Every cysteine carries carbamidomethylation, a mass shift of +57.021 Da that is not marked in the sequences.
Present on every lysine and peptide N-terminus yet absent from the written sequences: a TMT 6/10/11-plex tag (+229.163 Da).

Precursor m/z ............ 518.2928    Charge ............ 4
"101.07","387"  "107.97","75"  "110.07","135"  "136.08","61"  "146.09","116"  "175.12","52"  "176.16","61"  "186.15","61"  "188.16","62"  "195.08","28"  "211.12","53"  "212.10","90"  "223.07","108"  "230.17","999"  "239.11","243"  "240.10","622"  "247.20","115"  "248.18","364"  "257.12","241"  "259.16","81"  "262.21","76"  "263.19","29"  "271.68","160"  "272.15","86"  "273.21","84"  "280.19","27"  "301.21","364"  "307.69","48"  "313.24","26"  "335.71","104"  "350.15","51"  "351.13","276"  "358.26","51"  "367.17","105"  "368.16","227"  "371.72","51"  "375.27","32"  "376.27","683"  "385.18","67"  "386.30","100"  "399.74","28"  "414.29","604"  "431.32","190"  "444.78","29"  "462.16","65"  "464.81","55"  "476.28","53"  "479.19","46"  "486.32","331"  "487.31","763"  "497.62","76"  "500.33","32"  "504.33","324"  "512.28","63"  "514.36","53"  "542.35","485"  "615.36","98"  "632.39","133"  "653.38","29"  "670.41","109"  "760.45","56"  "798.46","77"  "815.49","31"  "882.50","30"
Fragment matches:
| m/z | ion |
|---|---|
| 376.27 | y1 +K |
| 504.33 | y2 +Q |
| 632.39 | y3 +Q |
| 760.45 | y4 +Q |
| 301.21 | b1 +A |
| 414.29 | b2 +L |
| 542.35 | b3 +Q |
| 670.41 | b4 +Q |
| 798.46 | b5 +Q |
| 358.26 | y1-H2O |
| 487.31 | y2-NH3 |
| 615.36 | y3-NH3 |
| 653.38 | b4-NH3 |
| 273.21 | a1 |
| 386.30 | a2 |
| 514.36 | a3 |
| 385.18 | int. QQQ |
| 101.07 | Imm-Q |
| 230.17 | intact tag |
Call: ALQQQQQQQQQQK (confidence 90%)
Molecular formula: C81[13C]8H150N26[15N]2O28; Mass error: +1.8 ppm; Explained intensity: 53%

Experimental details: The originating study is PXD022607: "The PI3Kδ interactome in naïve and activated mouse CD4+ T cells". Derived from Mus musculus. Conditions of this sample: material: CD4+ T cell blasts; extract: streptavidin affinity purification; mixed: p110δ-AviTag vs control pull-down, unstimulated vs TCR-stimulated. Proteins were subjected to digestion with trypsin. Instrument and fragmentation method: Q Exactive Plus, HCD.